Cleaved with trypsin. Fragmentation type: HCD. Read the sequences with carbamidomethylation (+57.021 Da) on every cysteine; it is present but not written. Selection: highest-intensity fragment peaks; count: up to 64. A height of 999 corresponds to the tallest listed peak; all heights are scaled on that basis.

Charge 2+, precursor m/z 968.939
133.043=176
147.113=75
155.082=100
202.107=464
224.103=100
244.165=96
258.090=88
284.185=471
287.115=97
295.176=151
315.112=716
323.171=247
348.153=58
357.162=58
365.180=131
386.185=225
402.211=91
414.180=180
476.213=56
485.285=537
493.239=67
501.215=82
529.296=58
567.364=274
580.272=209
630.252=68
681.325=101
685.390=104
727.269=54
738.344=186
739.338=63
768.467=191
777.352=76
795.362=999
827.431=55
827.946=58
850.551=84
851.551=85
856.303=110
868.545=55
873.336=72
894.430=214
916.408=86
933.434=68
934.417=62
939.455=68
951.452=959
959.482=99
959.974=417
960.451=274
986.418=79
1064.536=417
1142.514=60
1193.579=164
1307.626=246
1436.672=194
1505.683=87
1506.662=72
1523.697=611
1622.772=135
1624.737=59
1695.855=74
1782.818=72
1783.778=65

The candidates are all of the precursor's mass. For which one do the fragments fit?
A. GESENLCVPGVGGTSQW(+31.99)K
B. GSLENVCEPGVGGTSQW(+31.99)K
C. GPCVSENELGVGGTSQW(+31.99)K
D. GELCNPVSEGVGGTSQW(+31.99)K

C, i.e. GPCVSENELGVGGTSQW(+31.99)K.

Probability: 0.90
Marked peaks:
133.043 immonium C(cam)
147.113 y(1)
155.082 b(2)
258.090 internal PC
287.115 a(3)
315.112 b(3)
348.153 y(2)-NH3
365.180 y(2)
386.185 a(4)
414.180 b(4)
476.213 y(3)-NH3
493.239 y(3)
501.215 b(5)
580.272 y(4)
630.252 b(6)
681.325 y(5)
727.269 b(7)-NH3
738.344 y(6)
777.352 y(7)-H2O
795.362 y(7)
856.303 b(8)-NH3
873.336 b(8)
894.430 y(8)
933.434 y(9)-H2O
934.417 y(9)-NH3
951.452 y(9)
986.418 b(9)
1064.536 y(10)
1142.514 b(11)
1193.579 y(11)
1307.626 y(12)
1436.672 y(13)
1505.683 y(14)-H2O
1506.662 y(14)-NH3
1523.697 y(14)
1622.772 y(15)
1782.818 y(16)